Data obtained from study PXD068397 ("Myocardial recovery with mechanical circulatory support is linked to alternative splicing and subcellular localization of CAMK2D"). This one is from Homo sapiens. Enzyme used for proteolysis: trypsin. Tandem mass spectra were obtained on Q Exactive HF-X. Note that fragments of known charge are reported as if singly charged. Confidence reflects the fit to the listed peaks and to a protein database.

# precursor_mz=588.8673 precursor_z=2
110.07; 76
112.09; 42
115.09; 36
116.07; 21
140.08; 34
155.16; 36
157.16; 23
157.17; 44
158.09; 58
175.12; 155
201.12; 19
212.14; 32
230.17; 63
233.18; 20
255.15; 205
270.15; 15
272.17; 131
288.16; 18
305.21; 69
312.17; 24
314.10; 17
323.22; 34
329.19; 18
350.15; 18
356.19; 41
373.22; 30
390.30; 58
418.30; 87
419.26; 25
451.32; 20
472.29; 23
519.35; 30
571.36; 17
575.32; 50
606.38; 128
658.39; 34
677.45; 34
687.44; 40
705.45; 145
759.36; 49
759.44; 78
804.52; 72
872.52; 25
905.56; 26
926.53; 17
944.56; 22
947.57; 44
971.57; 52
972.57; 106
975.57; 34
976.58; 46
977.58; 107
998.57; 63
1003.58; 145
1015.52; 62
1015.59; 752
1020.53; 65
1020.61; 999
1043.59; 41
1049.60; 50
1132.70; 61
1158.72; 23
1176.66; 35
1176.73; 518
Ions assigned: 112.09: imm R-NH3 | 158.09: y1-NH3 | 175.12: y1 | 255.15: y2-NH3 | 270.15: int. TSV-H2O | 272.17: y2 | 288.16: int. TSV | 305.21: whole tag | 356.19: y3-NH3 | 373.22: y3 | 390.30: a1 | 418.30: b1 | 472.29: y4 | 519.35: b2 | 571.36: y5 | 606.38: b3 | 658.39: y6 | 677.45: a4 | 687.44: b4-H2O | 705.45: b4 | 759.44: y7 | 804.52: b5 | 905.56: b6 | 1176.73: p
Proposed peptide: [+304.2071]-LTSVVTPR
Posterior probability: 0.99
Mods: a TMTpro tag on the N-terminus
Monoisotopic mass: 1175.7199 Da
Mass error: +0.2 ppm
Bonds covered: 7 of 7
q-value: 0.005
Protein: LIM domain only protein 7 (LMO7, Q8WWI1)
Order not shown by the fragments: none